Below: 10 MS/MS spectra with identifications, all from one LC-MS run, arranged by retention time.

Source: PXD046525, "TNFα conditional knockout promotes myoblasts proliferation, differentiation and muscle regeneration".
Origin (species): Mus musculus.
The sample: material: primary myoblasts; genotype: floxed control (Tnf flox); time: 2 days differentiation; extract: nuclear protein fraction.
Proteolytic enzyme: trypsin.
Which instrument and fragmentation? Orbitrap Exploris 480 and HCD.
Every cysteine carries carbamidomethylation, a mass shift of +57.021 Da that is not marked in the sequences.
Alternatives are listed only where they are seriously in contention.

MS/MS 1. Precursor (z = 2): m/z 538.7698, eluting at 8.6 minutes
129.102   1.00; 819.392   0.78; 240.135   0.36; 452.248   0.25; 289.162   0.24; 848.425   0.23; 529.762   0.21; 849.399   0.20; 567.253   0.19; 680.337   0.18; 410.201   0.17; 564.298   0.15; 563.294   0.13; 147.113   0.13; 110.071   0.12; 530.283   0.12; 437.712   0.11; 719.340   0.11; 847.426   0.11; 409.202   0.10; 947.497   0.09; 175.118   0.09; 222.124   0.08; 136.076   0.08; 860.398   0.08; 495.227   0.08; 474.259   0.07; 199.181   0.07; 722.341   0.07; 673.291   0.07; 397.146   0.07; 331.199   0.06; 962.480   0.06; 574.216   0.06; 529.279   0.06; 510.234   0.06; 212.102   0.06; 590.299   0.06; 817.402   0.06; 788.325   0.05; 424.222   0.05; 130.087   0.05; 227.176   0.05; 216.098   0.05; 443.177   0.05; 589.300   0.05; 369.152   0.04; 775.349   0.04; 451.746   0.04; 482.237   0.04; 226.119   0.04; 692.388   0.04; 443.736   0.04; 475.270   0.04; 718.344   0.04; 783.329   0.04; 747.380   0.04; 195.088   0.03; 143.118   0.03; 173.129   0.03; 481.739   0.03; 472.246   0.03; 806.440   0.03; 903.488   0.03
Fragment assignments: y1 = 147.113; y6 = 722.341; y7 = 819.392; y7++ = 410.201; y8 = 947.497; y1-H2O = 129.102; y1-NH3 = 130.087; b2-H2O = 240.135; b4-H2O = 424.222; precursor-H2O++ = 529.762; int(PSEE) = 443.177; int(PSEEM) = 574.216; int(PSEEMV) = 673.291
Sequence: EKPSEEMVK
How sure: firm, 99%
Formula: C45H77N11O17S; Calculated monoisotopic mass: 1075.5220 Da; Residues whose order the peaks leave open: S4-V8

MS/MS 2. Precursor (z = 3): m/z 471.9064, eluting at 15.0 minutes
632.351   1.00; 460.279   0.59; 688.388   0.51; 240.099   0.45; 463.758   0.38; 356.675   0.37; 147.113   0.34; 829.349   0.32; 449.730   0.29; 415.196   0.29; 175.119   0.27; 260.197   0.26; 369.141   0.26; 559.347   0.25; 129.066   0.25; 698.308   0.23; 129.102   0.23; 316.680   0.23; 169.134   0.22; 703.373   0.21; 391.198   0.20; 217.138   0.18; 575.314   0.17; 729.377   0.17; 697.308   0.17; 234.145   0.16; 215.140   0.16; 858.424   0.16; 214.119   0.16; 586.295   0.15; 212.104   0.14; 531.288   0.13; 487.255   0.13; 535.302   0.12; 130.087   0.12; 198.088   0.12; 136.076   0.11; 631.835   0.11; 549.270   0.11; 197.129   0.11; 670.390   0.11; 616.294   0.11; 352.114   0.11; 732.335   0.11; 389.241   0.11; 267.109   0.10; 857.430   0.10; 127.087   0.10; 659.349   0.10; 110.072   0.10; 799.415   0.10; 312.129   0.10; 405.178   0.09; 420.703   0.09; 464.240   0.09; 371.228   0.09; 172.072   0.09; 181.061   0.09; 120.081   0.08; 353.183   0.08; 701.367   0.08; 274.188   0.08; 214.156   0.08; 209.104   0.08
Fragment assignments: y1 = 147.113; y2 = 234.145; y4 = 549.270; y9++ = 586.295; y9+++ = 391.198; y1-H2O = 129.102; y1-NH3 = 130.087; a2 = 215.140; imm H = 110.072
Sequence: LEHDKEIWESK
How sure: good, 90%
Formula: C63H96N16O21; Calculated monoisotopic mass: 1412.6936 Da; Residues whose order the peaks leave open: L1-E2, H3-I7, W8-E9

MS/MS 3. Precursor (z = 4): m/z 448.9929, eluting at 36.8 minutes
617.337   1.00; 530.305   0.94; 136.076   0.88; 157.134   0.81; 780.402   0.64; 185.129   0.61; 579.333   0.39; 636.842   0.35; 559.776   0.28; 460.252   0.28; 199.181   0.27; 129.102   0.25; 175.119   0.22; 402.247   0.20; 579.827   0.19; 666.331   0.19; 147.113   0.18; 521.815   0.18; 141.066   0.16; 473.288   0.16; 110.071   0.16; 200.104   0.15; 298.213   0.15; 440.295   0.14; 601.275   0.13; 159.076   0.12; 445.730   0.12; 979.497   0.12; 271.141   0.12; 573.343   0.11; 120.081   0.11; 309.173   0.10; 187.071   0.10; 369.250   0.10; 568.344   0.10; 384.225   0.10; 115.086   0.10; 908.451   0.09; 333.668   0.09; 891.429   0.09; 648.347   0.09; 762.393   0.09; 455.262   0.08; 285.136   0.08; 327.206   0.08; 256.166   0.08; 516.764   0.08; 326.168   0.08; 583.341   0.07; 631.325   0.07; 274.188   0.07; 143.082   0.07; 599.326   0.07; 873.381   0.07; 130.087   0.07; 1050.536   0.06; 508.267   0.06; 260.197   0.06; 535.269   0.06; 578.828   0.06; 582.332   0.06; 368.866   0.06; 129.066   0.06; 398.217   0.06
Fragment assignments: y1 = 175.119; y5 = 666.331; y5++ = 333.668; y9+++ = 368.866; b2 = 285.136; b3 = 398.217; y6-NH3 = 762.393; imm H = 110.071; imm F = 120.081; imm Y = 136.076
Sequence: HFLYKPLDIPEQHR
How sure: good, 90%
Formula: C84H125N23O21; Calculated monoisotopic mass: 1791.9420 Da; Residues whose order the peaks leave open: H1-F2, Y4-K5, P6-I9, P10-H13
Further peaks fit a co-eluting peptide: ALIAAQYSGAQVR [z=3] - b2 = 185.129; y2 = 274.188; b3 = 298.213; b4 = 369.250; y3 = 402.247; y5 = 530.305; b6 = 568.344; y6 = 617.337; y7 = 780.402; y9 = 979.497; y10 = 1050.536

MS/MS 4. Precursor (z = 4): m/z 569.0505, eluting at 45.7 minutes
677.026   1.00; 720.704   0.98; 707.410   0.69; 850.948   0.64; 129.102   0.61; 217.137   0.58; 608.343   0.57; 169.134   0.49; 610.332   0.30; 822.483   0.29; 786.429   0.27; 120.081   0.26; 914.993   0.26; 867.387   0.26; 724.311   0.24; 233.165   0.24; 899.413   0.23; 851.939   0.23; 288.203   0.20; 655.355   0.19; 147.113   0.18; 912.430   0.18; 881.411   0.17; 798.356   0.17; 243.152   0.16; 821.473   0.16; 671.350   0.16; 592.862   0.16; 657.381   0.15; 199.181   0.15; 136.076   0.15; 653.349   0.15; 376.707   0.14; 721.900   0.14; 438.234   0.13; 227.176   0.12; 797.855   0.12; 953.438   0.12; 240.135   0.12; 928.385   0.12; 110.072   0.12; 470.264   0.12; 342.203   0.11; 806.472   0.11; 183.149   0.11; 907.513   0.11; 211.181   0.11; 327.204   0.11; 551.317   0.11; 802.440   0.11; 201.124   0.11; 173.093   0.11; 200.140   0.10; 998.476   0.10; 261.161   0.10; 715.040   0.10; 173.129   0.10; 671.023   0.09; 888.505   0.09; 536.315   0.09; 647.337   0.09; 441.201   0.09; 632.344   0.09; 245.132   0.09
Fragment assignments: y7 = 802.440; y9++ = 536.315; y10++ = 592.862; y11++ = 657.381; y12++ = 721.900; y13++ = 786.429; y14++ = 850.948; y15++ = 914.993; y15+++ = 610.332; y16+++ = 653.349; y17+++ = 677.026; y18+++ = 720.704; b2 = 245.132; a2 = 217.137
Sequence: IMAEKEEEELLRPVTTTQR
How sure: firm, 99%
Formula: C96H165N27O34S; Calculated monoisotopic mass: 2272.1733 Da; Residues whose order the peaks leave open: L11-R12, P13-R19

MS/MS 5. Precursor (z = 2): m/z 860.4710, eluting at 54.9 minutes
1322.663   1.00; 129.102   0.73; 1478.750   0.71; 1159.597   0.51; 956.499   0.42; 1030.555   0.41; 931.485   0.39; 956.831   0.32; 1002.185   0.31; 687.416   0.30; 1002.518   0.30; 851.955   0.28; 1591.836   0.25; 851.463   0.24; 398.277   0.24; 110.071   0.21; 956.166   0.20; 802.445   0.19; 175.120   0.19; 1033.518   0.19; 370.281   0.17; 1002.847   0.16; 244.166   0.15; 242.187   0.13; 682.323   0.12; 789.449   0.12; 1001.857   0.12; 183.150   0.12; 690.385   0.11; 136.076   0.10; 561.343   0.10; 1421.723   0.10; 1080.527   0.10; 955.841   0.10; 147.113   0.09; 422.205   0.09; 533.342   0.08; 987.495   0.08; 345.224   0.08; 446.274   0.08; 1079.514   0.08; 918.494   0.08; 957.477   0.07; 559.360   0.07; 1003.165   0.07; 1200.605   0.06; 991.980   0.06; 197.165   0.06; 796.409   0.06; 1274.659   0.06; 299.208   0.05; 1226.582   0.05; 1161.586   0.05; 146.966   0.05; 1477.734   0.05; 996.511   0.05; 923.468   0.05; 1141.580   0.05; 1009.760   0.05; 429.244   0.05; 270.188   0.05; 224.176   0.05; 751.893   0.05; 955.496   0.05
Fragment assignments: y1 = 175.120; y3 = 345.224; y4 = 446.274; y5 = 559.360; y6 = 687.416; y7 = 802.445; y8 = 931.485; y9 = 1030.555; y10 = 1159.597; y11 = 1322.663; y12 = 1421.723; y13 = 1478.750; y14 = 1591.836; b2 = 242.187; b3 = 299.208; b4 = 398.277; b5 = 561.343; b6 = 690.385; b7 = 789.449; b8 = 918.494; b9 = 1033.518; b10 = 1161.586; b11 = 1274.659; y4-NH3 = 429.244; y10-H2O = 1141.580; b2-H2O = 224.176; a4 = 370.281; a5 = 533.342; precursor-H2O++ = 851.463; precursor-NH3++ = 851.955; imm Y = 136.076
Sequence: KLGVYEVEDQLTAVR
How sure: firm, 99%
Formula: C76H126N20O25; Calculated monoisotopic mass: 1718.9203 Da; Residues whose order the peaks leave open: A13-V14

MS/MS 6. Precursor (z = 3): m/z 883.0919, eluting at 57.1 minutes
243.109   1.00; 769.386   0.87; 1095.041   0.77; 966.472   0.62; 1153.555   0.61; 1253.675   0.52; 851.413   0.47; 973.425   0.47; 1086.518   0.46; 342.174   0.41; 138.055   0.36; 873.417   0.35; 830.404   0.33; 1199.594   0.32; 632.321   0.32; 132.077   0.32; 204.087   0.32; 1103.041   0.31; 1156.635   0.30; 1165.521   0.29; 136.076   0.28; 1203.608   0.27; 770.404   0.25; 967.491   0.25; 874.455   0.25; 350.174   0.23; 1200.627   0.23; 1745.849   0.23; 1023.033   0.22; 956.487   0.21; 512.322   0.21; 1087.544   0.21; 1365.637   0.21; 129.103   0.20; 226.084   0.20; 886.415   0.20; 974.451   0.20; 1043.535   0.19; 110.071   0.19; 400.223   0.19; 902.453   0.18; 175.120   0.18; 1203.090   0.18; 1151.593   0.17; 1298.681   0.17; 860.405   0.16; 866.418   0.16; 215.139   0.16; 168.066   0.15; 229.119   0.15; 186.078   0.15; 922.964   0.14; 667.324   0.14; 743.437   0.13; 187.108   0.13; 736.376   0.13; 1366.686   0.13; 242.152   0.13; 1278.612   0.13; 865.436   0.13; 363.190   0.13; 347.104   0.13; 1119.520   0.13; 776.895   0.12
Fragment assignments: y1 = 175.120; y8 = 886.415; y9 = 973.425; y10 = 1086.518; y11 = 1199.594; y12 = 1298.681; y17 = 1745.849; y17++ = 873.417; y18++ = 922.964; y19++ = 966.472; y21++ = 1103.041; y22++ = 1153.555; y23++ = 1203.090; b2 = 243.109; b3 = 342.174; b8 = 902.453; b2-NH3 = 226.084; a8 = 874.455; imm H = 110.071
Sequence: NQVTCLSVSTDGSVLLSGSHDESVR
How sure: firm, 99%
Formula: C107H179N33O43S; Calculated monoisotopic mass: 2646.2555 Da; Residues whose order the peaks leave open: N1-Q2, C5-L6, S9-S13, G18-V24

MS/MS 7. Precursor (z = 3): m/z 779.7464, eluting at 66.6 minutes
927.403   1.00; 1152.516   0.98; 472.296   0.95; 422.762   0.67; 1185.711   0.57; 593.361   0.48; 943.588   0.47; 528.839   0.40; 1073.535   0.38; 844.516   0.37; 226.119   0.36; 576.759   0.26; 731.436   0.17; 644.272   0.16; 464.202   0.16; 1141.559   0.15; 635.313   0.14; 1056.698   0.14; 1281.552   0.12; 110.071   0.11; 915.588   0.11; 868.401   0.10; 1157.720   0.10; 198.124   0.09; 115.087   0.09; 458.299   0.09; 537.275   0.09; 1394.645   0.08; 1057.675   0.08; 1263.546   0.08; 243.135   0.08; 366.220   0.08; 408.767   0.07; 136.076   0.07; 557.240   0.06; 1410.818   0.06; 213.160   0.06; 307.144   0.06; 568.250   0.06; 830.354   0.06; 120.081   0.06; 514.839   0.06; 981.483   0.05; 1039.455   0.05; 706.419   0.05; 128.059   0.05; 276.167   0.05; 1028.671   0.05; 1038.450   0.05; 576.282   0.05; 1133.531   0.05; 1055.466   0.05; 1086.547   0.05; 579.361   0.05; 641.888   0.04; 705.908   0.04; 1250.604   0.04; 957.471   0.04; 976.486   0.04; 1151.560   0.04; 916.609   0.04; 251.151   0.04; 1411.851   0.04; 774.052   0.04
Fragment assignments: y2 = 307.144; y4 = 557.240; y5 = 644.272; y6 = 830.354; y7 = 927.403; y7++ = 464.202; y8 = 1055.466; y9 = 1152.516; y9++ = 576.759; y10 = 1281.552; y11 = 1394.645; b2 = 251.151; b7 = 731.436; b7++ = 366.220; b8 = 844.516; b8++ = 422.762; b9 = 943.588; b9++ = 472.296; b10++ = 528.839; b11 = 1185.711; b11++ = 593.361; b12++ = 641.888; b13 = 1410.818; b13++ = 705.908; y9-NH3++ = 568.250; y10-H2O = 1263.546; y17-NH3++ = 957.471; a9 = 915.588; a11 = 1157.720; int(PQ-CO) = 198.124; int(LV) = 213.160; int(PQ) = 226.119; int(LE) = 243.135; imm H = 110.071; imm Y = 136.076
Sequence: HLRPGGILVLEPQPWSSYCK
How sure: firm, 99%
Formula: C107H165N29O28S; Calculated monoisotopic mass: 2336.2100 Da; Residues whose order the peaks leave open: H1-L2, R3-I7, S17-Y18, C19-K20

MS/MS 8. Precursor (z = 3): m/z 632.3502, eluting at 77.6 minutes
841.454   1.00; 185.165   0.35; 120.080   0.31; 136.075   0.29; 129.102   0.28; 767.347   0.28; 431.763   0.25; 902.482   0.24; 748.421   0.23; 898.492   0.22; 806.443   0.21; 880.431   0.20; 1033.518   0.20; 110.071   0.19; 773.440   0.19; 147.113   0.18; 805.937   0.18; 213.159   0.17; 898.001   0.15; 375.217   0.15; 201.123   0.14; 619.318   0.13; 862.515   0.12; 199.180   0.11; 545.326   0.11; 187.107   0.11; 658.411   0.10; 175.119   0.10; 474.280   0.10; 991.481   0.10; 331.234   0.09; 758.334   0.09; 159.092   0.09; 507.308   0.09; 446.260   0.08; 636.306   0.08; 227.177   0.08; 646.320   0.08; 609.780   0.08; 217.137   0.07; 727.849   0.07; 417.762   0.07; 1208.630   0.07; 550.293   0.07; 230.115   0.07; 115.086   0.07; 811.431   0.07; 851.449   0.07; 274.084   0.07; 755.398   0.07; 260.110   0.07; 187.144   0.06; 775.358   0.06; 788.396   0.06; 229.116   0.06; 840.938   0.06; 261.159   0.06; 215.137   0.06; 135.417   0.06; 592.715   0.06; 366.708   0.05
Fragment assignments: y1 = 147.113; y3 = 331.234; y4 = 446.260; y5 = 545.326; y6 = 658.411; y7 = 773.440; y8 = 902.482; y9 = 1033.518; b4 = 507.308; b6++ = 375.217; b7 = 862.515; b7++ = 431.763; b10++ = 619.318; y1-H2O = 129.102; y2-NH3 = 201.123; b6-NH3++ = 366.708; imm H = 110.071
Sequence: KLQHLELMEDIVDLAK
How sure: firm, 99%
Formula: C84H143N21O26S; Calculated monoisotopic mass: 1894.0234 Da; Residues whose order the peaks leave open: K1-H4, L5-E6, L14-A15
Further peaks fit a co-eluting peptide: AAQTAEDAMQIMEQMTK [z=3] - y5 = 636.306; b8 = 758.334; y6 = 767.347; y7 = 880.431

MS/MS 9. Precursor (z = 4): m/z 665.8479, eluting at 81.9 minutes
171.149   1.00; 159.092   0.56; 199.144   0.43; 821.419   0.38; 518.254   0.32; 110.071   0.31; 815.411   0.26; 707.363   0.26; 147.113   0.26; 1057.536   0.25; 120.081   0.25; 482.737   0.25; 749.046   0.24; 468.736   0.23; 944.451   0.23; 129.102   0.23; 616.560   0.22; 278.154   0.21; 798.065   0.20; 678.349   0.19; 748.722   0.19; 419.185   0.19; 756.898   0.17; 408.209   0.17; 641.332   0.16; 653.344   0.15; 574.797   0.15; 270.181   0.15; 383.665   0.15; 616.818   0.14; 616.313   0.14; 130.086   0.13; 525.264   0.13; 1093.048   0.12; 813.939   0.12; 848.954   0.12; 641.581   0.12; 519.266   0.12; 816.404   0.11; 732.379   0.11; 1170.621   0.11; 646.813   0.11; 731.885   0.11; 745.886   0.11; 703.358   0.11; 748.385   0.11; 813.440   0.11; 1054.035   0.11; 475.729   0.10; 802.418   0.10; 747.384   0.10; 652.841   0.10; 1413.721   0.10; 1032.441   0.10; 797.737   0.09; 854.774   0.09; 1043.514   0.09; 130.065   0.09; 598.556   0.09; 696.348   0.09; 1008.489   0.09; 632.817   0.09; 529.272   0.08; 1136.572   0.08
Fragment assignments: y1 = 147.113; y2 = 278.154; y6 = 678.349; y7 = 815.411; y7++ = 408.209; y8 = 944.451; y9 = 1057.536; y9++ = 529.272; y10 = 1170.621; y12 = 1413.721; y12++ = 707.363; y13++ = 756.898; y14++ = 813.440; y15++ = 848.954; y19++ = 1054.035; y21+++ = 797.737; y21++++ = 598.556; y22+++ = 821.419; y22++++ = 616.313; b2 = 199.144; b3 = 270.181; b9++ = 482.737; b10++ = 518.254; b11++ = 574.797; b13++ = 652.841; b14++ = 745.886; b15++ = 802.418; y1-H2O = 129.102; y1-NH3 = 130.086; y13-NH3++ = 748.385; a2 = 171.149; imm H = 110.071; imm F = 120.081; imm W = 159.092; y22++++ 13C = 616.560; b13++ 13C = 653.344; y21+++ 13C = 798.065; y14++ 13C = 813.939
Sequence: VVAFHESGHALVGWLLEHTEAVMK
How sure: firm, 99%
Formula: C122H186N32O33S; Calculated monoisotopic mass: 2659.3581 Da; Residues whose order the peaks leave open: F4-H5, E6-H9, T19-V22

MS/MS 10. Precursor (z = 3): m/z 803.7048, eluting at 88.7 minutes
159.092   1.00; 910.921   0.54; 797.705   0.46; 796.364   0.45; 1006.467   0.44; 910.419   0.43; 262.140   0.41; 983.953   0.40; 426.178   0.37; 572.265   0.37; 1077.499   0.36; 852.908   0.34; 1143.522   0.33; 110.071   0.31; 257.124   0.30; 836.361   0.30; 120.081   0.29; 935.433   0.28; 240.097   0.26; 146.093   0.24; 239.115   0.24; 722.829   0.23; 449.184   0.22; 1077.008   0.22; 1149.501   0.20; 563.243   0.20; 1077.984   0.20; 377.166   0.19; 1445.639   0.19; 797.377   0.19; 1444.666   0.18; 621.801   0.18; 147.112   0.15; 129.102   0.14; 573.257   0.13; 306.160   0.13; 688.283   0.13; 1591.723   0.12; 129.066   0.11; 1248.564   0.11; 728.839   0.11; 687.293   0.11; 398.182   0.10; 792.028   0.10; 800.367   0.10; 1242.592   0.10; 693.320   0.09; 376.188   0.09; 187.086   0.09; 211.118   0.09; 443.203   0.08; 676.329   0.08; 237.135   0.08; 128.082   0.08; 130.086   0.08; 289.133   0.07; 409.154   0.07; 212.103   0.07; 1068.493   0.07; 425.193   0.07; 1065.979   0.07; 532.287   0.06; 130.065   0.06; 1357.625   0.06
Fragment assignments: y1 = 147.112; y2 = 262.140; y3 = 377.166; y4 = 563.243; y5 = 676.329; y6 = 836.361; y7 = 935.433; y8 = 1006.467; y9 = 1143.522; y9++ = 572.265; y10 = 1242.592; y10++ = 621.801; y11 = 1357.625; y12 = 1444.666; y12++ = 722.829; y13 = 1591.723; y13++ = 796.364; y14++ = 852.908; y15++ = 910.419; y16++ = 983.953; b2 = 257.124; b3 = 443.203; y1-H2O = 129.102; y1-NH3 = 130.086; b2-H2O = 239.115; b2-NH3 = 240.097; b3-H2O = 425.193; b3-NH3 = 426.178; b5-H2O = 687.293; b6-H2O = 800.367; b9-H2O = 1149.501; b10-H2O = 1248.564; b11-H2O++ = 693.320; b12-H2O++ = 728.839; b17-NH3++ = 1065.979; precursor-H2O+++ = 797.705; int(VH) = 237.135; int(FDL) = 376.188; int(WFD) = 449.184; imm H = 110.071; imm F = 120.081; imm W = 159.092; y15++ 13C = 910.921
Sequence: QQWFDLFSDVHAVCLWDDK
How sure: firm, 99%
Formula: C111H153N27O32S; Calculated monoisotopic mass: 2408.0896 Da; Residues whose order the peaks leave open: none